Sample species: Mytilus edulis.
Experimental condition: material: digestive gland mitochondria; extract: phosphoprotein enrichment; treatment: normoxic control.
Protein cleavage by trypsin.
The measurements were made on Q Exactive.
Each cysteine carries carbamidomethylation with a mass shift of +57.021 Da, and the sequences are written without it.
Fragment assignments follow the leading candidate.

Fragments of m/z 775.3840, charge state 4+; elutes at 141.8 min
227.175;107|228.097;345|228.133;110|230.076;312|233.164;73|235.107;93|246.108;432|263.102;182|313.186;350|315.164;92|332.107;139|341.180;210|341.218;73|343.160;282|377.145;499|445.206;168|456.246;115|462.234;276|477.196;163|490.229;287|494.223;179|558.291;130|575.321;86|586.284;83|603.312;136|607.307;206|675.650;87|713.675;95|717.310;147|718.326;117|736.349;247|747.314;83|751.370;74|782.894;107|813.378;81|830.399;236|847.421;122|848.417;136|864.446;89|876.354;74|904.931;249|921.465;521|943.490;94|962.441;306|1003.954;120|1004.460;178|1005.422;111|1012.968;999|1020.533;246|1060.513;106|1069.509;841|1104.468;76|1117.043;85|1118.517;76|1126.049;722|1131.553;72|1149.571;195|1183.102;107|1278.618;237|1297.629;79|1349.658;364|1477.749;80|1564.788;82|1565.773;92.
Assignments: y17++ = 1012.968; y18++ = 1069.509; y19++ = 1126.049; y7 = 921.465; internal FDN = 377.145; b3 = 246.108; y11 = 1349.658; b3-H2O = 228.097; internal DN = 230.076; y16++ = 962.441; internal IFDN = 490.229; internal DNI = 343.160; y15++ = 904.931; y5 = 736.349; y8 = 1020.533; y10 = 1278.618; b8-H2O = 830.399; b4-H2O = 341.180; y4 = 607.307; y9 = 1149.571; internal FD = 263.102; y3 = 494.223; y17-NH3++ = 1004.460; y3-NH3 = 477.196; internal TDD = 332.107; b8 = 848.417; y14++ = 847.421; y17-H2O++ = 1003.954; internal DNIL = 456.246; internal NI = 228.133; internal IL = 227.175; y13++ = 782.894; y18-H2O++ = 1060.513; b9-H2O = 943.490; internal FD-CO = 235.107; internal GKE = 315.164; y6 = 864.446; y17+++ = 675.650; y19-H2O++ = 1117.043; y13 = 1564.788; y12 = 1477.749; internal NIL = 341.218
Proposed peptides: {"SGTIFDNILITDDESKAEEVGKELW(diox)EK": "85%"}
Chemical formula: C135H212N32O51 | Calculated mass: 3097.4979 Da | Bond coverage: 18 of 26 | Species: Mytilus edulis | Stretches of unproven order: S1-T3, I4-I8, W25-K27